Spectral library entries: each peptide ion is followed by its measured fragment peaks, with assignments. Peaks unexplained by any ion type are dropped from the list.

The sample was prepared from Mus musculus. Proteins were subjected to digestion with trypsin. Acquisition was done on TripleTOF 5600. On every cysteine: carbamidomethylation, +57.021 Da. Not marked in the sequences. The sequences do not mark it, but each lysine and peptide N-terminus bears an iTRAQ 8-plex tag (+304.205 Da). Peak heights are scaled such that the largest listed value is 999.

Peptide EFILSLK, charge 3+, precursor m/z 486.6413
Mz 406.256 Int 98 "a1"
Mz 434.249 Int 982 "b1"
Mz 451.315 Int 707 "y1"
Mz 553.330 Int 270 "a2"
Mz 564.395 Int 198 "y2"
Mz 581.321 Int 999 "b2"
Mz 651.435 Int 356 "y3"
Mz 666.415 Int 205 "a3"
Mz 694.401 Int 473 "b3"
Mz 807.487 Int 85 "b4"
Mz 876.508 Int 155 "b5-H2O"
Probability: 0.99

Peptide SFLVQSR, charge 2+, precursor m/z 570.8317
Mz 158.091 Int 62 "y1-NH3"
Mz 175.118 Int 85 "y1"
Mz 245.123 Int 33 "y2-NH3"
Mz 262.149 Int 26 "y2"
Mz 305.210 Int 20 "cleaved tag"
Mz 373.182 Int 39 "y3-NH3"
Mz 390.205 Int 41 "y3"
Mz 392.241 Int 70 "b1"
Mz 472.255 Int 21 "y4-NH3"
Mz 489.274 Int 64 "y4"
Mz 539.304 Int 91 "b2"
Mz 562.323 Int 22 "prec-NH3^2+"
Mz 602.356 Int 48 "y5"
Mz 624.396 Int 25 "a3"
Mz 652.395 Int 126 "b3"
Mz 749.432 Int 98 "y6"
Mz 751.463 Int 52 "b4"
Mz 879.517 Int 28 "b5"
Mz 1140.660 Int 999 "prec"
Probability: 0.99

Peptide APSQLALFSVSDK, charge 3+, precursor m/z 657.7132
Mz 101.071 Int 92 "imm Q"
Mz 295.141 Int 109 "internal PSQ-H2O"
Mz 305.210 Int 252 "cleaved tag"
Mz 313.151 Int 100 "internal PSQ"
Mz 376.248 Int 999 "b1"
Mz 451.315 Int 247 "y1"
Mz 542.320 Int 116 "b3-H2O"
Mz 560.331 Int 72 "b3"
Mz 566.342 Int 119 "y2"
Mz 653.375 Int 378 "y3"
Mz 670.380 Int 214 "b4-H2O"
Mz 688.391 Int 888 "b4"
Mz 752.440 Int 110 "y4"
Mz 801.474 Int 423 "b5"
Mz 839.469 Int 225 "y5"
Mz 872.511 Int 571 "b6"
Mz 985.595 Int 149 "b7"
Mz 986.543 Int 101 "y6"
Probability: 0.99

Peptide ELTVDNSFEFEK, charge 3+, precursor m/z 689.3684
Mz 207.113 Int 100 "internal SF-CO"
Mz 235.107 Int 65 "internal SF"
Mz 249.121 Int 162 "internal FE-CO"
Mz 277.120 Int 125 "internal FE"
Mz 420.228 Int 101 "y4-NH3^2+"
Mz 434.250 Int 611 "b1"
Mz 451.313 Int 999 "y1"
Mz 519.336 Int 112 "a2"
Mz 547.339 Int 305 "b2"
Mz 562.344 Int 100 "y2-H2O"
Mz 580.361 Int 306 "y2"
Mz 630.380 Int 278 "b3-H2O"
Mz 648.395 Int 252 "b3"
Mz 727.422 Int 328 "y3"
Mz 729.445 Int 123 "b4-H2O"
Mz 747.457 Int 181 "b4"
Mz 856.485 Int 197 "y4"
Mz 862.482 Int 267 "b5"
Mz 976.512 Int 123 "b6"
Mz 1045.545 Int 74 "b7-H2O"
Mz 1063.559 Int 248 "b7"
Probability: 0.99

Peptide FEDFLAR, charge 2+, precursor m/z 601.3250
Mz 158.092 Int 308 "y1-NH3"
Mz 175.120 Int 999 "y1"
Mz 229.129 Int 147 "y2-NH3"
Mz 452.278 Int 220 "b1"
Mz 489.281 Int 511 "y4-NH3"
Mz 506.310 Int 800 "y4"
Mz 621.337 Int 281 "y5"
Mz 696.349 Int 599 "b3"
Mz 843.424 Int 184 "b4"
Probability: 0.99